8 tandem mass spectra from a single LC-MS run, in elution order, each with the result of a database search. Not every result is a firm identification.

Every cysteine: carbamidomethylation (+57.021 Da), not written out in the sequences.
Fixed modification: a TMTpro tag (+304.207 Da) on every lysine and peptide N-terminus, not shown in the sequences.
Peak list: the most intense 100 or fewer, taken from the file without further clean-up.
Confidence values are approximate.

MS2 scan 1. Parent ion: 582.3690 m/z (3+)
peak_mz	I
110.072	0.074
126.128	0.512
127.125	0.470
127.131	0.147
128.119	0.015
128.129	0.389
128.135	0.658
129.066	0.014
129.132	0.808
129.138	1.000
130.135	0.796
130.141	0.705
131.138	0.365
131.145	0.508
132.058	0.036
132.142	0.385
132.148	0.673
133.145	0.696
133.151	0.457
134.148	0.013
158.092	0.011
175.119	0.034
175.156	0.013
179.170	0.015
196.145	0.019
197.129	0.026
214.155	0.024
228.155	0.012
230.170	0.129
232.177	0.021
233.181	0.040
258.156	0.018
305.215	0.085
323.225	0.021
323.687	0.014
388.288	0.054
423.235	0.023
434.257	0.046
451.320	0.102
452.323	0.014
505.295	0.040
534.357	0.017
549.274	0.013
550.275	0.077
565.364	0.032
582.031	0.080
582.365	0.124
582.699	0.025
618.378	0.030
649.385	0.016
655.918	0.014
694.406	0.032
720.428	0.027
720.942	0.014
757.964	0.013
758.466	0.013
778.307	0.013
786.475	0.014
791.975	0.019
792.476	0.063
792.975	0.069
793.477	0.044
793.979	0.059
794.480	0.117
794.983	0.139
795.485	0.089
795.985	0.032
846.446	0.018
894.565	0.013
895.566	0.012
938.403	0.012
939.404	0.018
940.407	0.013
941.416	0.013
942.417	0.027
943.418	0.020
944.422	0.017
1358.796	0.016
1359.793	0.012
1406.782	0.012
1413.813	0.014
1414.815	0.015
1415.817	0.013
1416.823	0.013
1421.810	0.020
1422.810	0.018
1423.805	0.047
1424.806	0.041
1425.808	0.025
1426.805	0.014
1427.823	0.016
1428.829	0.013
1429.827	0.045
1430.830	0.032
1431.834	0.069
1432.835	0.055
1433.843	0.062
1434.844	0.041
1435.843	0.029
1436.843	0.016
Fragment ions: 126.13 reporter, 127.13 reporter, 127.13 reporter, 128.13 reporter, 128.14 reporter, 129.13 reporter, 129.14 reporter, 130.14 reporter, 130.14 reporter, 131.14 reporter, 131.15 reporter, 132.14 reporter, 132.15 reporter, 133.15 reporter, 133.15 reporter, 134.15 reporter, 305.22 whole tag, 434.26 b1, 451.32 y1, 452.32 y1+i, 505.30 b2, 565.36 y2, 582.03 parent(3+), 582.37 parent(3+)+i, 582.70 parent(3+)+2i, 618.38 b3, 655.92 y6(2+), 694.41 y3
Suggested sequence: EALKENK at M+1
ID confidence: very likely, 85%
Not ruled out: none in contention

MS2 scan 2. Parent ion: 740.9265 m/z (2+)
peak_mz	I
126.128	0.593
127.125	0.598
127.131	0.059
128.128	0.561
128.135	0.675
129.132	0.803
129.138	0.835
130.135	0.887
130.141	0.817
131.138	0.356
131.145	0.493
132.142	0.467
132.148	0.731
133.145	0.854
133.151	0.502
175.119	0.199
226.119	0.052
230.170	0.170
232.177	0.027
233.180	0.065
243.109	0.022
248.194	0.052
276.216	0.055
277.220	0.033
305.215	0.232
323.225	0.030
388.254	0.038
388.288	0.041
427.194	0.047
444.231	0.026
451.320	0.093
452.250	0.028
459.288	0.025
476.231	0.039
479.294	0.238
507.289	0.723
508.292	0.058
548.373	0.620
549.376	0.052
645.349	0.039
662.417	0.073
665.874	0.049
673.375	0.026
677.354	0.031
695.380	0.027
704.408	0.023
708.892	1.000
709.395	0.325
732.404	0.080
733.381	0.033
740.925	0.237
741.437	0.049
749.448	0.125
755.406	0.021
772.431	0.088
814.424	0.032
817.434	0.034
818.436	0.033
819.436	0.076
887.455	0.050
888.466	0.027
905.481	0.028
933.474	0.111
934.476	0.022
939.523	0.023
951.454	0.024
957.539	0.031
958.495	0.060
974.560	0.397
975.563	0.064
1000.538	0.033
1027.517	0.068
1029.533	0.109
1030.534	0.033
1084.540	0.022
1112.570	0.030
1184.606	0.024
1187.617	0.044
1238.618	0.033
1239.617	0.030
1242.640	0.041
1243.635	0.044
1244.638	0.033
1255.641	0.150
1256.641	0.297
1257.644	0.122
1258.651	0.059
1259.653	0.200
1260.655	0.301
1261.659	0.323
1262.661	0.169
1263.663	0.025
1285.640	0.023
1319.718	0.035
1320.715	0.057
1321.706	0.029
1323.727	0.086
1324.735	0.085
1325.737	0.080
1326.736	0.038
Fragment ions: 126.13 reporter, 127.13 reporter, 127.13 reporter, 128.13 reporter, 128.14 reporter, 129.13 reporter, 129.14 reporter, 130.14 reporter, 130.14 reporter, 131.14 reporter, 131.15 reporter, 132.14 reporter, 132.15 reporter, 133.15 reporter, 133.15 reporter, 305.22 whole tag, 427.19 PQSN internal, 451.32 y1, 479.29 a1, 507.29 b1, 508.29 b1+i, 548.37 y2, 549.38 y2+i, 662.42 y3, 704.41 a3, 732.40 b3, 740.93 parent(2+), 749.45 y4, 819.44 b4, 905.48 a5, 933.47 b5, 934.48 b5+i, 957.54 y6-NH3, 974.56 y6, 975.56 y6+i
Suggested sequence: W[Oxidation]PQSNPK
ID confidence: very likely, 90%
Not ruled out: none in contention

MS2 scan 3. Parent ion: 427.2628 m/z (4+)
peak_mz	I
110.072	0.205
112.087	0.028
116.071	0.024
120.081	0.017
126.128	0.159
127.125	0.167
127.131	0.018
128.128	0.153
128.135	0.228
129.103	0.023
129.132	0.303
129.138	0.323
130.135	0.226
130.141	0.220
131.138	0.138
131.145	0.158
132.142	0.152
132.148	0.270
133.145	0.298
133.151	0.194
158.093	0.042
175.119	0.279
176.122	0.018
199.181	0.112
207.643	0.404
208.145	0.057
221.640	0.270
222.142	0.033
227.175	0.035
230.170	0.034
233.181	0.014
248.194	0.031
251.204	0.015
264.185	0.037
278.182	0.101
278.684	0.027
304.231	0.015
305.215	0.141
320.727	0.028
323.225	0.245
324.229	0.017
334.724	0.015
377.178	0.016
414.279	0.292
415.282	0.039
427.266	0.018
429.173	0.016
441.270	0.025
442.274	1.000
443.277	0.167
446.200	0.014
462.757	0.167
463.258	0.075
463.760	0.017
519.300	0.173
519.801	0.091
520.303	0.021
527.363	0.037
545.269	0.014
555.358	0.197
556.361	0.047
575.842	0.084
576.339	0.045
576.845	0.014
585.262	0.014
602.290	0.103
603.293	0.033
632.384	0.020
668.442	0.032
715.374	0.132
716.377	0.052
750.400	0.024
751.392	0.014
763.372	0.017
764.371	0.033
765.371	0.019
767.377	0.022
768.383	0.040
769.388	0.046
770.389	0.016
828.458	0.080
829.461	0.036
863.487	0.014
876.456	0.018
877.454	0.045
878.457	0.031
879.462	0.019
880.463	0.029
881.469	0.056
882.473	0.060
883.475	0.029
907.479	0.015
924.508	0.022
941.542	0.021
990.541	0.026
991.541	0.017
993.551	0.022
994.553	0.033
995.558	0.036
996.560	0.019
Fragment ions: none
Suggested sequence: no confident match

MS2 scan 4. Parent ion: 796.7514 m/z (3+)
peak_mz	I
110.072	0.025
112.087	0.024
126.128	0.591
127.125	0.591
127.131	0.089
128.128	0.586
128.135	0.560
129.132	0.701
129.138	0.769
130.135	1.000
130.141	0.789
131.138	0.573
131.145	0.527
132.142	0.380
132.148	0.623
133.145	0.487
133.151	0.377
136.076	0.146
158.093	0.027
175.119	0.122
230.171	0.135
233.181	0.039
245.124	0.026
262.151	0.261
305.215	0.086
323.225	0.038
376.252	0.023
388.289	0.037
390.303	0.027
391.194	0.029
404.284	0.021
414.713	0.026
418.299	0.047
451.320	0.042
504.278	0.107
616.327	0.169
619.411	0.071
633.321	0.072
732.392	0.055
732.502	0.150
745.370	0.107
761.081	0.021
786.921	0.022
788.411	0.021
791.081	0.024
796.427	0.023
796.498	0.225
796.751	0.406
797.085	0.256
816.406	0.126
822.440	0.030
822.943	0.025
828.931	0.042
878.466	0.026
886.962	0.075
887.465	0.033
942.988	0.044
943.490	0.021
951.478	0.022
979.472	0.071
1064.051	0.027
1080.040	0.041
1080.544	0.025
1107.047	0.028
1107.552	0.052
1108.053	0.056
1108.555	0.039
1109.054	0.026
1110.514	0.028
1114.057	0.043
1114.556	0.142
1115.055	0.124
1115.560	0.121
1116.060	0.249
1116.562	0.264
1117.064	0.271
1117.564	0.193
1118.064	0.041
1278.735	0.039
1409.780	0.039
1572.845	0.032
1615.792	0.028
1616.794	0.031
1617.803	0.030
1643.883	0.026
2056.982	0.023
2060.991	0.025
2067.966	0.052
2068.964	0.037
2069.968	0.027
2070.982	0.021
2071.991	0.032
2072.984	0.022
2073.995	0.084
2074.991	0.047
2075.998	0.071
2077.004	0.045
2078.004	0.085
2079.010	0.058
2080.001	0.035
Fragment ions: 112.09 imm(R-NH3), 126.13 reporter, 127.13 reporter, 127.13 reporter, 128.13 reporter, 128.14 reporter, 129.13 reporter, 129.14 reporter, 130.14 reporter, 130.14 reporter, 131.14 reporter, 131.15 reporter, 132.14 reporter, 132.15 reporter, 133.15 reporter, 133.15 reporter, 136.08 imm(Y), 158.09 y1-NH3, 175.12 y1, 245.12 y2-NH3, 262.15 y2, 305.22 whole tag, 391.19 y3, 504.28 y4, 616.33 b3, 633.32 y5, 732.39 y6, 745.37 b4, 786.92 y10(2+), 788.41 a5, 791.08 parent-NH3(3+), 796.75 parent(3+), 797.09 parent(3+)+i, 816.41 b5, 822.44 y11(2+), 822.94 y11(2+)+i, 828.93 b9(2+), 878.47 b10(2+), 886.96 y12(2+), 887.47 y12(2+)+i, 942.99 b11(2+), 943.49 b11(2+)+i, 951.48 a6, 979.47 b6, 1064.05 b13(2+), 1110.51 b7, 1278.74 y8, 1409.78 y9, 1572.85 y10, 1643.88 y11
Suggested sequence: DVD[Dehydrated]EAYMNKVELESR
ID confidence: toss-up, 45%
Not ruled out: D[Dehydrated]VDEAYMNKVELESR (toss-up, 45%)

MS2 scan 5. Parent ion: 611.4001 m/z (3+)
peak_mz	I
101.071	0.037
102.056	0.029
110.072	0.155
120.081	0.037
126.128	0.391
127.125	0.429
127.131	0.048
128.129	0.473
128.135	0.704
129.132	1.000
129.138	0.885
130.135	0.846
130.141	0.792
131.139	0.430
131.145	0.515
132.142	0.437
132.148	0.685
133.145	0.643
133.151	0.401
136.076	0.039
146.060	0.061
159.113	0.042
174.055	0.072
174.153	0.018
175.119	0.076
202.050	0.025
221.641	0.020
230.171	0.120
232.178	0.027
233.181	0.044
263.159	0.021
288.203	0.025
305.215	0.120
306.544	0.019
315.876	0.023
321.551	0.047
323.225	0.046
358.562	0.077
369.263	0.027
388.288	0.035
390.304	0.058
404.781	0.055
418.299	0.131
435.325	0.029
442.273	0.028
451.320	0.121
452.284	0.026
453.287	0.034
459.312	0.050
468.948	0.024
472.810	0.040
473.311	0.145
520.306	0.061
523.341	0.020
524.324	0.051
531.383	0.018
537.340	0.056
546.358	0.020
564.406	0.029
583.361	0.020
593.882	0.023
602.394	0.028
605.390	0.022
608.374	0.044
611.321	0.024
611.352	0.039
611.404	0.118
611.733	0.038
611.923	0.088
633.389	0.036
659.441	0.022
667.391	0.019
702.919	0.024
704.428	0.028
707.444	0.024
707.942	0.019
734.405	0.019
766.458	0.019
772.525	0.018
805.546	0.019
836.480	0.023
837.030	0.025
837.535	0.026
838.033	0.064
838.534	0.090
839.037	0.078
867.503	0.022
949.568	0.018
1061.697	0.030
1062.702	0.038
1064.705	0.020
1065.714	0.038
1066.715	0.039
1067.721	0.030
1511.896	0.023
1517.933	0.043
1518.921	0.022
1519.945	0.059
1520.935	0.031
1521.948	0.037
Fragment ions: 102.06 imm(E), 126.13 reporter, 127.13 reporter, 127.13 reporter, 128.13 reporter, 128.14 reporter, 129.13 reporter, 129.14 reporter, 130.14 reporter, 130.14 reporter, 131.14 reporter, 131.15 reporter, 132.14 reporter, 132.15 reporter, 133.15 reporter, 133.15 reporter, 305.22 whole tag, 390.30 a1, 418.30 b1, 451.32 y1, 605.39 parent-H2O(3+), 608.37 b2, 611.40 parent(3+), 611.73 parent(3+)+i, 707.44 b3, 836.48 b4, 949.57 b5
Suggested sequence: IW[Trp->Kynurenin]VELKK
ID confidence: toss-up, 40%
Not ruled out: none in contention

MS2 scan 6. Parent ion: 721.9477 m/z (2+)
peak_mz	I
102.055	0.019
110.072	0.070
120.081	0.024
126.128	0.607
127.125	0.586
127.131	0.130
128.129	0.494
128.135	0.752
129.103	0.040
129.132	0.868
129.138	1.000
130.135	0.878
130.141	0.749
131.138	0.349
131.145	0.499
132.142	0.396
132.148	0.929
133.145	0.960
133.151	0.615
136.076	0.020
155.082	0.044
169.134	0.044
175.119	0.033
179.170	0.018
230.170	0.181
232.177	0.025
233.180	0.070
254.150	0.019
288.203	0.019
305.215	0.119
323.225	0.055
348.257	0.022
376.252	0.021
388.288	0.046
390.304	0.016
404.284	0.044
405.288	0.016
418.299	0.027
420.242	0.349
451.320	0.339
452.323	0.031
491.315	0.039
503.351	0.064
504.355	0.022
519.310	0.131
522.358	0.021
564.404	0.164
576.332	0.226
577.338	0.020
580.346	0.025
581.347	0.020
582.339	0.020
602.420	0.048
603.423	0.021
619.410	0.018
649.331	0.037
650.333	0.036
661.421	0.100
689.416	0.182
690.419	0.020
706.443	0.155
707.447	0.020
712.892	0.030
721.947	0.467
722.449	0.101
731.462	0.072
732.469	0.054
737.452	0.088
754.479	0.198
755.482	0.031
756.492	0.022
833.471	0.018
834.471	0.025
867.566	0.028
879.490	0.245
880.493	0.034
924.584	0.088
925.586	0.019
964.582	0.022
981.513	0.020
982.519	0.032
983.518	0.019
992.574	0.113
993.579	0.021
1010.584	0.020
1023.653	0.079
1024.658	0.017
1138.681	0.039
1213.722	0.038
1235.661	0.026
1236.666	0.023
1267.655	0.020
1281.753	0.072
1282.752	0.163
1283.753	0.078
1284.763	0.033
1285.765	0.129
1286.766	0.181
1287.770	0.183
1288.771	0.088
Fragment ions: 126.13 reporter, 127.13 reporter, 127.13 reporter, 128.13 reporter, 128.14 reporter, 129.13 reporter, 129.14 reporter, 130.14 reporter, 130.14 reporter, 131.14 reporter, 131.15 reporter, 132.14 reporter, 132.15 reporter, 133.15 reporter, 133.15 reporter, 305.22 whole tag, 420.24 b1, 451.32 y1, 452.32 y1+i, 491.32 a2, 519.31 b2, 564.40 y2, 576.33 b3, 577.34 b3+i, 661.42 a4, 689.42 b4, 690.42 b4+i, 721.95 parent(2+), 722.45 parent(2+)+i, 737.45 y3-NH3, 754.48 y3, 755.48 y3+i, 756.49 y3+2i, 867.57 y4, 879.49 b5, 880.49 b5+i, 924.58 y5, 925.59 y5+i, 964.58 a6, 992.57 b6, 993.58 b6+i, 1023.65 y6, 1024.66 y6+i
Suggested sequence: DVGIW[Trp->Kynurenin]LK
ID confidence: very likely, 90%
Not ruled out: none in contention

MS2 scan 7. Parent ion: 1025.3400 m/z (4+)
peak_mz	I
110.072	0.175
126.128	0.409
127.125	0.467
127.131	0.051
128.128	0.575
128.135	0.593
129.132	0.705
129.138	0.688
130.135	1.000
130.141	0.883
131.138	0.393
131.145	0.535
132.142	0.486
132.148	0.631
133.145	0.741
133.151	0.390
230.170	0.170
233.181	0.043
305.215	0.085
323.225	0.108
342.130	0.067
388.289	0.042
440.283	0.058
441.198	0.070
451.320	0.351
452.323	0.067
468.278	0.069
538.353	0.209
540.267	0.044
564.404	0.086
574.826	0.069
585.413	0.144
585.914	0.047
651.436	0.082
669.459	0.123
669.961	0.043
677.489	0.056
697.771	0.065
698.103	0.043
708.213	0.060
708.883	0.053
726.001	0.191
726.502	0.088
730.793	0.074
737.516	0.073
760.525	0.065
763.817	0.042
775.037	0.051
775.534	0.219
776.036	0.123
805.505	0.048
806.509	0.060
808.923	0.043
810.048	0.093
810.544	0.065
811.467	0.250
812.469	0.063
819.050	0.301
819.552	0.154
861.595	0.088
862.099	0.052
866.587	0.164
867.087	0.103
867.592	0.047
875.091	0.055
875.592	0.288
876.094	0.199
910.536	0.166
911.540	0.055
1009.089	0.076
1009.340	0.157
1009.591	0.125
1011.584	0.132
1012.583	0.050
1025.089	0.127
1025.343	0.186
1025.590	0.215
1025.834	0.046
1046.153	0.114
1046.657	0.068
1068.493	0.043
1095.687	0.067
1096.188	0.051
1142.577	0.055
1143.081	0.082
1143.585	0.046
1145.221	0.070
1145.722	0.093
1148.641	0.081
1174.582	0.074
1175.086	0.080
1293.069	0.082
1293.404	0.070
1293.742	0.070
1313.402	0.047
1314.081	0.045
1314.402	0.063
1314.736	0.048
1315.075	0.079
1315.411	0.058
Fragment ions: 110.07 imm(H), 126.13 reporter, 127.13 reporter, 127.13 reporter, 128.13 reporter, 128.14 reporter, 129.13 reporter, 129.14 reporter, 130.14 reporter, 130.14 reporter, 131.14 reporter, 131.15 reporter, 132.14 reporter, 132.15 reporter, 133.15 reporter, 133.15 reporter, 305.22 whole tag, 342.13 PED internal, 441.20 PEDV internal, 451.32 y1, 452.32 y1+i, 468.28 PALVS internal, 538.35 y2, 540.27 PEDVV internal, 574.83 y7(2+), 585.41 b2(2+), 585.91 b2(2+)+i, 651.44 y3, 669.46 b4(2+), 669.96 b4(2+)+i, 697.77 b11(3+), 698.10 b11(3+)+i, 726.00 b5(2+), 726.50 b5(2+)+i, 730.79 b12(3+), 737.52 b1, 763.82 b13(3+), 775.53 b6(2+), 776.04 b6(2+)+i, 806.51 b14(3+), 810.05 b7-H2O(2+), 810.54 b7-H2O(2+)+i, 811.47 y4, 812.47 y4+i, 819.05 b7(2+), 819.55 b7(2+)+i, 866.59 b8-H2O(2+), 867.09 b8-H2O(2+)+i, 867.59 b8-H2O(2+)+2i, 875.59 b8(2+), 876.09 b8(2+)+i, 910.54 y5, 911.54 y5+i, 1009.09 parent-CH4SO(4+), 1009.34 parent-CH4SO(4+)+i, 1009.59 parent-CH4SO(4+)+2i, 1011.58 y6, 1012.58 y6+i, 1025.09 parent(4+), 1025.34 parent(4+)+i, 1025.59 parent(4+)+2i, 1025.83 parent(4+)+3i, 1046.15 b11(2+), 1046.66 b11(2+)+i, 1095.69 b12(2+), 1096.19 b12(2+)+i, 1142.58 y19-CH4SO(2+), 1143.08 y19-CH4SO(2+)+i, 1143.59 y19-CH4SO(2+)+2i, 1145.22 b13(2+), 1145.72 b13(2+)+i, 1148.64 y7, 1174.58 y19(2+), 1175.09 y19(2+)+i
Suggested sequence: KKPALVSIPEDVVQAEAGGM[Oxidation]HTVCLSK at M+1
ID confidence: near certain, 99%
Not ruled out: none in contention

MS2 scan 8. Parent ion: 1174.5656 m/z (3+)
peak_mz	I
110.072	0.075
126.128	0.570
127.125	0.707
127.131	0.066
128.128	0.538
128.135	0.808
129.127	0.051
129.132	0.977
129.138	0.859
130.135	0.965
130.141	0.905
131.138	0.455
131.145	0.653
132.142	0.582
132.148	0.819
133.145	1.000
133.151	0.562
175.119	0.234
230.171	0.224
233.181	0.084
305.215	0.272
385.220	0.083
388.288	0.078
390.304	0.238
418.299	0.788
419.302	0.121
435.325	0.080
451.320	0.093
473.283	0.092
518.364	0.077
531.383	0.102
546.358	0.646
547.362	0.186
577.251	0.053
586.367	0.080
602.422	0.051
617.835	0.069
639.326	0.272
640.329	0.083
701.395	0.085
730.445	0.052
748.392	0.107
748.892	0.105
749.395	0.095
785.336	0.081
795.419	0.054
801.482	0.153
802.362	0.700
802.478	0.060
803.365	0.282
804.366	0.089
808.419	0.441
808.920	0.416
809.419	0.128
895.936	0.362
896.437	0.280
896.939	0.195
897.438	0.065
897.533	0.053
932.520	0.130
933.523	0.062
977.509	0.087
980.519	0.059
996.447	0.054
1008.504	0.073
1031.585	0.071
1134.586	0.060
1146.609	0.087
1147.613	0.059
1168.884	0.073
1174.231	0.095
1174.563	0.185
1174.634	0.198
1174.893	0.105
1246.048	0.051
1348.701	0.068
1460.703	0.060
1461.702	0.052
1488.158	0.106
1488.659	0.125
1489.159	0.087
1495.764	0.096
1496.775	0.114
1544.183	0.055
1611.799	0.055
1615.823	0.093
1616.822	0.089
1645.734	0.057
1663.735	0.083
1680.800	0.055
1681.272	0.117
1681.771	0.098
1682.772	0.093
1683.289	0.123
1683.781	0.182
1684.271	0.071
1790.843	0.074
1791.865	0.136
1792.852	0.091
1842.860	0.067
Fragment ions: 126.13 reporter, 127.13 reporter, 127.13 reporter, 128.13 reporter, 128.14 reporter, 129.13 reporter, 129.13 reporter, 129.14 reporter, 130.14 reporter, 130.14 reporter, 131.14 reporter, 131.15 reporter, 132.14 reporter, 132.15 reporter, 133.15 reporter, 133.15 reporter, 175.12 y1, 305.22 whole tag, 390.30 a1, 418.30 b1, 419.30 b1+i, 518.36 a2, 546.36 b2, 547.36 b2+i, 577.25 y4, 617.84 y8(2+), 730.45 b4, 748.39 y10(2+), 748.89 y10(2+)+i, 749.40 y10(2+)+2i, 785.34 y7-NH3, 801.48 b5, 802.36 y7, 803.37 y7+i, 804.37 y7+2i, 932.52 b6, 933.52 b6+i, 1031.59 b7, 1146.61 b8, 1147.61 b8+i, 1348.70 y9, 1495.76 y10, 1496.78 y10+i
Suggested sequence: LQPSAMVDEATCAACDFNKPGANCQR at M+2
ID confidence: toss-up, 60%
Not ruled out: LQPSAMVDEATCAACDFN[Deamidated]KPGANCQR at M+1 (toss-up, 40%)

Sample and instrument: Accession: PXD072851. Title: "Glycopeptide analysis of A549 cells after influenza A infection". Host proteins cross-linked to influenza A haemagglutinin were knocked down by siRNA in A549 cells, and the effect on the host proteome and on haemagglutinin glycosylation after infection was measured. Full proteome and glycopeptide-enriched samples were TMT-labelled, pooled and pre-fractionated before LC-MS/MS; these runs are full-proteome fractions of one TMT set. The sample: organism: Homo sapiens; influenza A virus; strain: A549; material: cells; fraction: F14. Cleaved with trypsin. Dissociation method: HCD.